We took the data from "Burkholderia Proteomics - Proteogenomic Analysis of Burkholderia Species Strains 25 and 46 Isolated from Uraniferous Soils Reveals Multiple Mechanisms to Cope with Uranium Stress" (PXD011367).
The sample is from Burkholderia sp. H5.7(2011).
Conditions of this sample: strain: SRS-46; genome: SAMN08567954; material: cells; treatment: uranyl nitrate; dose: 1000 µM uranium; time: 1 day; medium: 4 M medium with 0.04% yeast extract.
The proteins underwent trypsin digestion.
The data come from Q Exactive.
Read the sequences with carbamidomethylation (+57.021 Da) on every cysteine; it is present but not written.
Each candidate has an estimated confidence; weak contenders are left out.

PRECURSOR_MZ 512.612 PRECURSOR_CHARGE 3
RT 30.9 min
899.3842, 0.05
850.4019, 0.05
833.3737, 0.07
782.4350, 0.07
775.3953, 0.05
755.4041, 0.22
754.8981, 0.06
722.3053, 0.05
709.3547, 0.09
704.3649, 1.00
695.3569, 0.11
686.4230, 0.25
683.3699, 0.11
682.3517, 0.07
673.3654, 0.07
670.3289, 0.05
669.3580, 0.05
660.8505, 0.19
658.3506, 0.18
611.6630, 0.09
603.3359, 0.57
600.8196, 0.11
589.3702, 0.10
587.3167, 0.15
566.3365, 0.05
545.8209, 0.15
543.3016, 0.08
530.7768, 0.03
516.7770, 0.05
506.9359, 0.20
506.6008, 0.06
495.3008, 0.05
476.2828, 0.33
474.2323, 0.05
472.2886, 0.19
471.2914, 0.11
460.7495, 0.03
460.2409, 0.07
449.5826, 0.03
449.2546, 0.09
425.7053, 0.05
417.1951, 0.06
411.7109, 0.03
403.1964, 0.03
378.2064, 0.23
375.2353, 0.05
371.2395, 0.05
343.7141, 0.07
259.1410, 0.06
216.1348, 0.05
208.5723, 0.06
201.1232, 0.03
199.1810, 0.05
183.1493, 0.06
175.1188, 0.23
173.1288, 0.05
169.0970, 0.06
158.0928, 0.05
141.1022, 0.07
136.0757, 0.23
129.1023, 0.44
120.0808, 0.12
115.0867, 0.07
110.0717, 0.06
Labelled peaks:
  175.1188 y1
  375.2353 y3
  476.2828 y4
  589.3702 y5
  686.4230 y6
  343.7141 y6 2+
  545.8209 y9 2+
  603.3359 y10 2+
  660.8505 y11 2+
  704.3649 y12 2+
  216.1348 b2
  850.4019 b7
  425.7053 b7 2+
  474.2323 b8 2+
  530.7768 b9 2+
  158.0928 y1-NH3
  259.1410 y2-NH3
  695.3569 y12-H2O 2+
  833.3737 b7-NH3
  417.1951 b7-NH3 2+
  506.9359 precursor-NH3 3+
  173.1288 internal-TV-CO
  201.1232 internal-TV
  120.0808 immonium F
Possible identities:
1. KSDDRTFPITVTR	confident
Calculated monoisotopic mass: 1534.8104 Da
Intensity explained: 51%
Bonds covered: 9 of 12
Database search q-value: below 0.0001
Precursor neutral mass: 1534.814 Da
Residues the ladder does not order: R5-F7, V11-T12